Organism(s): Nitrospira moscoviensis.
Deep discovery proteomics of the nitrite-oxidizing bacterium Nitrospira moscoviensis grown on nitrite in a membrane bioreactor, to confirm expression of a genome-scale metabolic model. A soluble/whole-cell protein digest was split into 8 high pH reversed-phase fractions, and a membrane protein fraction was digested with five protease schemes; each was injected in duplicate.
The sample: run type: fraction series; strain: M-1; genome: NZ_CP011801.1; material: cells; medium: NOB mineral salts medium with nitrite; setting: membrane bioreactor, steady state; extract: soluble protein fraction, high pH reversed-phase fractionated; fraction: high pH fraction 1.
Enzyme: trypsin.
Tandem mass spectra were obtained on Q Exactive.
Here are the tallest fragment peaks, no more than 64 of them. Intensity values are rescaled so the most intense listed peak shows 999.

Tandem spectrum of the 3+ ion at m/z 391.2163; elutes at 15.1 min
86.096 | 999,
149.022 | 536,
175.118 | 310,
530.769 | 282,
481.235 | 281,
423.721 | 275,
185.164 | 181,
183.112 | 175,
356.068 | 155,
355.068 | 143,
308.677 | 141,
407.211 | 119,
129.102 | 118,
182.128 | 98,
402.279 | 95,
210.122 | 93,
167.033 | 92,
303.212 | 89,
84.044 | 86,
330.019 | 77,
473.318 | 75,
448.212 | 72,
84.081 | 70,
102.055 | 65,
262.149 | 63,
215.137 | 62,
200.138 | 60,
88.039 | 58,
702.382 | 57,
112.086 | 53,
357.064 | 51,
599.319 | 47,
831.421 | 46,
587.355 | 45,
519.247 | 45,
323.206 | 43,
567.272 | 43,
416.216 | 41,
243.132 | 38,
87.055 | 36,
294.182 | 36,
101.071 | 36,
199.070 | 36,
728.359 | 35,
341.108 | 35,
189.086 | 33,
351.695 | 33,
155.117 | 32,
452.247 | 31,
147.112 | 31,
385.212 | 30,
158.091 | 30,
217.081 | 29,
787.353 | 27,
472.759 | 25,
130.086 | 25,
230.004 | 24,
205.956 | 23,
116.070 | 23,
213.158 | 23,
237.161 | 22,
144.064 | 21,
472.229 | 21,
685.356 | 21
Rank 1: QVIEDNAVKR
Conf.: confident
Could also be: none found
Mods: none; Error: -7.3 ppm; Matched intensity: 45%; Precursor neutral mass: 1170.627 Da; Stretches of unproven order: Q1-V2
Ion assignments: imm E-H2O = 84.04, imm K-NH3 = 84.08, imm L/I = 86.10, imm N = 87.06, imm D = 88.04, a1 = 101.07, imm E = 102.06, imm R-NH3 = 112.09, y1-NH3 = 158.09, y1 = 175.12, a2 = 200.14, b2-H2O = 210.12, y4++ = 237.16, y5++ = 294.18, y2 = 303.21, b3-H2O = 323.21, y6++ = 351.70, precursor-H2O+++ = 385.21, y3 = 402.28, y7-H2O++ = 407.21, y7++ = 416.22, b4-H2O = 452.25, y8++ = 472.76, y4 = 473.32, b5-H2O = 567.27, y5 = 587.36, y6-NH3 = 685.36, y6 = 702.38, y7 = 831.42